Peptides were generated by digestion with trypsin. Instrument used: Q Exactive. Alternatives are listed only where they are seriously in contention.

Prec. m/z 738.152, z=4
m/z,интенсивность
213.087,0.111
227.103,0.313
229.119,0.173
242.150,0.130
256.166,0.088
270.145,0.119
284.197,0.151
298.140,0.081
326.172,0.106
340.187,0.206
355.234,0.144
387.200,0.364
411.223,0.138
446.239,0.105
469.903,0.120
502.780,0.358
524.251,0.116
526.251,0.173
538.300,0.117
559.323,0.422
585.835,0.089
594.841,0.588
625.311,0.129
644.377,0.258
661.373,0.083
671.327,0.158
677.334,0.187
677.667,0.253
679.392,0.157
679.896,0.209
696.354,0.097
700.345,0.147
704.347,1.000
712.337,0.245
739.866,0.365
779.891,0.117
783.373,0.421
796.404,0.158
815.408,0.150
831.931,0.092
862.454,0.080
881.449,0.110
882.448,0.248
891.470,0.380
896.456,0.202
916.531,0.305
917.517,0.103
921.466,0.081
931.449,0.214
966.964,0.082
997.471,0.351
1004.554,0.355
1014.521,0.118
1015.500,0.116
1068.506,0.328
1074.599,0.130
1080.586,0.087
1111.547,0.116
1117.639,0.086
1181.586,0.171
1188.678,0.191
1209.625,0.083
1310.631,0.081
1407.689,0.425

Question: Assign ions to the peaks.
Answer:
213.087 → int. PD
227.103 → int. PE
229.119 → int. DL
242.150 → int. AVA
256.166 → int. ALA
284.197 → int. LAV
298.140 → int. APE
326.172 → int. PDL
340.187 → int. PEL
355.234 → int. LAVA
387.200 → y3
411.223 → int. LAPE
446.239 → b8 2+
469.903 → y13 3+
502.780 → b9 2+
524.251 → y4
526.251 → y10-NH3 2+
559.323 → b10 2+
585.835 → b11-H2O 2+
594.841 → b11 2+
625.311 → y5
644.377 → b12 2+
661.373 → b6-H2O
679.392 → b6
679.896 → b13 2+
704.347 → y13 2+
712.337 → y6
739.866 → y14 2+
783.373 → y7
796.404 → y15 2+
831.931 → y16 2+
881.449 → y17 2+
882.448 → y8
891.470 → b8
997.471 → y9
1004.554 → b9
1068.506 → y10
1117.639 → b10
1181.586 → y11
1188.678 → b11
1310.631 → y12
1407.689 → y13

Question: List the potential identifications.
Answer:
  LRQPPSPDLLAVALAPELADVASTHPDR [almost certain]

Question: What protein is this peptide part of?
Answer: Alpha-1,4-glucan:maltose-1-phosphate maltosyltransferase (glgE, Q1D651), residues 154 to 181.